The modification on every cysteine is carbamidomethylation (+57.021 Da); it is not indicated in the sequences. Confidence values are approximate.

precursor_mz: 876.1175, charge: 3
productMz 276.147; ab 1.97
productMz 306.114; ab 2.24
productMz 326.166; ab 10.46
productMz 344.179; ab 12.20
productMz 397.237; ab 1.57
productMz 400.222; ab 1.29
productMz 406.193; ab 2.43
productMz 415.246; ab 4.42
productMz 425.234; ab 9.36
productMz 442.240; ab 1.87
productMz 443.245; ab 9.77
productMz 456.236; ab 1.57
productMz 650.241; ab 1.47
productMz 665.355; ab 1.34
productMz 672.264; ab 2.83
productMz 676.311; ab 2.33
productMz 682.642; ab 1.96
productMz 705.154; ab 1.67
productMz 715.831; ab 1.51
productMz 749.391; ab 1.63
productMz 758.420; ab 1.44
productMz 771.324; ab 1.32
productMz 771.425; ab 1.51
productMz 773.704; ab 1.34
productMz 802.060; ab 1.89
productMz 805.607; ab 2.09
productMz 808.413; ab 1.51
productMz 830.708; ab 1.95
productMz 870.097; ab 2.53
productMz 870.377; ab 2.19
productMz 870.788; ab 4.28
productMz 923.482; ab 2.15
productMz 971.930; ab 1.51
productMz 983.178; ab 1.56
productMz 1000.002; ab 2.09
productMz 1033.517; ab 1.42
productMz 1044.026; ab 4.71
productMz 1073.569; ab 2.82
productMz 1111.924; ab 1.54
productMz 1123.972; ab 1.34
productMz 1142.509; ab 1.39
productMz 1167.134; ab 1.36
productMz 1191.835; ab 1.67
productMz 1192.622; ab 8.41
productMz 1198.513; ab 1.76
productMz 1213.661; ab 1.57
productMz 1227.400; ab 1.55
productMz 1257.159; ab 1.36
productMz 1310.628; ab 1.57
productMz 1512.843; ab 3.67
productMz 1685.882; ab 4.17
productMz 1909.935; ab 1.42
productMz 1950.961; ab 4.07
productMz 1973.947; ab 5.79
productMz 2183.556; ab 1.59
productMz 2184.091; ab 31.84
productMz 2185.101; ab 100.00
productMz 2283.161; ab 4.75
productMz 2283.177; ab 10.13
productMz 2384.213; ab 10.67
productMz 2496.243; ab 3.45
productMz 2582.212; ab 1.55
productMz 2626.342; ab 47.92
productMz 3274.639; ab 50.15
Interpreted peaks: 326.166: b3-H2O; 344.179: b3; 425.234: b4-H2O; 443.245: b4; 672.264: internal PLECGD; 1044.026: y18++; 1073.569: b19-NH3++; 1192.622: y21++; 1512.843: y13; 1973.947: y17; 2184.091: y19; 2283.177: y20; 2384.213: y21; 2496.243: y22-NH3; 2626.342: precursor
Plausible peptides:
  LETVPLECGDYHPLKPITVTESK (90%)
PTMs: only the fixed ones; Chemical formula: C117H188N28O38S; Precursor mass error: -2.0 ppm; Bond coverage: 6 of 22; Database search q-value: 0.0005; Observed mass: 2625.331 Da

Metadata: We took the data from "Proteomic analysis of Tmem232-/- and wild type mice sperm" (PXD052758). Origin (species): Mus musculus. Recorded for this sample: material: sperm from caudal epididymis; time: 8 weeks old; multiplexed genotypes: Tmem232 knockout and wild type. The sample was digested using trypsin. Recorded on timsTOF Pro. The software merged each recognised isotope cluster into one peak at charge 1.